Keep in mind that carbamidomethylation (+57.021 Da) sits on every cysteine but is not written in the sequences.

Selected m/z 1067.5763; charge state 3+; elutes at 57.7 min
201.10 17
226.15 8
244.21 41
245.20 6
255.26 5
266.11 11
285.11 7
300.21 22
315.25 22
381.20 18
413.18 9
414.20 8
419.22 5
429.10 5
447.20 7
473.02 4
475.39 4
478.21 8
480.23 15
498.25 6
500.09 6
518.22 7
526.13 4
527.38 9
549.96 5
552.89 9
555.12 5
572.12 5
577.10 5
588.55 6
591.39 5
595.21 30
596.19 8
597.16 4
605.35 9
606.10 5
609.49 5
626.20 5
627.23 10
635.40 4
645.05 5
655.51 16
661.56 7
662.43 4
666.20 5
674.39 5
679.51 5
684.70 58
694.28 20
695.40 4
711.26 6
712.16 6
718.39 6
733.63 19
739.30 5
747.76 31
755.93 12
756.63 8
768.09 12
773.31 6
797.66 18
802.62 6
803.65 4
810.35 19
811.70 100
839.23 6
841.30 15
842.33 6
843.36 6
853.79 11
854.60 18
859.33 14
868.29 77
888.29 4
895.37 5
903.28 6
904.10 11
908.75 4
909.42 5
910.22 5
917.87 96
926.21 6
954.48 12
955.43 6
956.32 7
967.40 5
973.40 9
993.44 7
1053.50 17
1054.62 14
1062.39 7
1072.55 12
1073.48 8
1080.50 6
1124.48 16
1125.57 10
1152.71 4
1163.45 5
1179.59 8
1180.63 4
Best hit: SLVFAHGFNVHFHQIVPPADVDVFLVAPK
Reliability: 0.99
Runners-up: none in contention
Precursor error: +3.1 ppm | Matched intensity: 48% | Bonds covered: 16 of 28 | Organism: Bacillus subtilis
Peak assignments: 201.10 is b2; 226.15 is y2-H2O; 244.21 is y2; 300.21 is b3; 315.25 is y3; 447.20 is b4; 527.38 is y5; 605.35 is b11^2; 655.51 is b6; 674.39 is y6; 684.70 is y13^2; 747.76 is b13^2; 810.35 is b22^3; 811.70 is b14^2; 854.60 is y16^2; 868.29 is b15^2; 917.87 is b16^2; 973.40 is b9; 1072.55 is b10; 1073.48 is b10 iso1

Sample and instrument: Sample source (organism): Bacillus subtilis subsp. subtilis NCIB 3610 = ATCC 6051 = DSM 10. The sample: strain: NCIB 3610; material: pellicle biofilm cells; time: 32 h. Digestion enzyme: trypsin. MS2 fragmentation method: HCD. Fragments were measured at unit resolution, so match them within 0.5 m/z.